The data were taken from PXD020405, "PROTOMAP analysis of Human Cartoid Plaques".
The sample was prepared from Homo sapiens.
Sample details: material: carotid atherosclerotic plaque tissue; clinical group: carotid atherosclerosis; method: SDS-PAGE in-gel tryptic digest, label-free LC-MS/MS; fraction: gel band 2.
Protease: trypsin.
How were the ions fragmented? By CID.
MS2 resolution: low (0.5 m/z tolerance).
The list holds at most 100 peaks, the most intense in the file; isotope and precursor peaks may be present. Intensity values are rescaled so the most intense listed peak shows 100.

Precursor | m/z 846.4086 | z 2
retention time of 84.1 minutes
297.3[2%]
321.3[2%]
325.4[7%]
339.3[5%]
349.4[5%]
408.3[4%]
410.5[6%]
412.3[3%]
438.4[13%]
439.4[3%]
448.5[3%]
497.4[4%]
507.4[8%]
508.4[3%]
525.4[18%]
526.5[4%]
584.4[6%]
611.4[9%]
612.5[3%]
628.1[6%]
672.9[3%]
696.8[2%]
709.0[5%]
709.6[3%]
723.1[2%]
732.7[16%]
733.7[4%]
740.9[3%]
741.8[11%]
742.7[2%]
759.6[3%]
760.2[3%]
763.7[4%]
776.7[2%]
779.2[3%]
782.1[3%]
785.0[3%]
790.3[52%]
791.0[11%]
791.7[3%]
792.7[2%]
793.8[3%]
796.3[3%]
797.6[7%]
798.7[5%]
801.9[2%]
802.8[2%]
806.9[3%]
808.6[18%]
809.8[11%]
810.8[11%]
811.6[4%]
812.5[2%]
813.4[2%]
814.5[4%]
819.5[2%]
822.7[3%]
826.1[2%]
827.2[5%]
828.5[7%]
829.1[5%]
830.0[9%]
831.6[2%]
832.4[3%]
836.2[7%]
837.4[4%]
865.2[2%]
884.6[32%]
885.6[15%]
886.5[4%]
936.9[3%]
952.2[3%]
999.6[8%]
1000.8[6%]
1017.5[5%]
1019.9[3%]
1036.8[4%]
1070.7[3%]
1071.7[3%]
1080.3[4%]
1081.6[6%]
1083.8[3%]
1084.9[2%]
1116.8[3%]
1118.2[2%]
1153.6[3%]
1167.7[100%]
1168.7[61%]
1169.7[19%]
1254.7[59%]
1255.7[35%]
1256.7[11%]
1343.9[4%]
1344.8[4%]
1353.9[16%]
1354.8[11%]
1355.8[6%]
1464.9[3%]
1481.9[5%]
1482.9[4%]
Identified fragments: b3-H2O = 321.3, b3 = 339.3, y2 = 349.4, a4 = 410.5, b4 = 438.4, b4 13C = 439.4, y3 = 448.5, a5 = 497.4, b5-H2O = 507.4, b5 = 525.4, b5 13C = 526.5, y4 = 611.4, y4 13C = 612.5, y13-H2O++ = 732.7, y14++ = 790.3, y6 = 797.6, y6 13C = 798.7, b8 = 808.6, b8 13C = 809.8, y7 = 884.6, y7 13C = 885.6, y8 = 999.6, y8 13C = 1000.8, b11 = 1081.6, y10 = 1167.7, y10 13C = 1168.7, y11 = 1254.7, y11 13C = 1255.7, b13 = 1343.9, b13 13C = 1344.8, y12 = 1353.9, y12 13C = 1354.8, y13-NH3 = 1464.9
Proposed sequence: LPQVSPADSGEYVC[Propionamide]R
Est. probability: 75%
Not ruled out: none close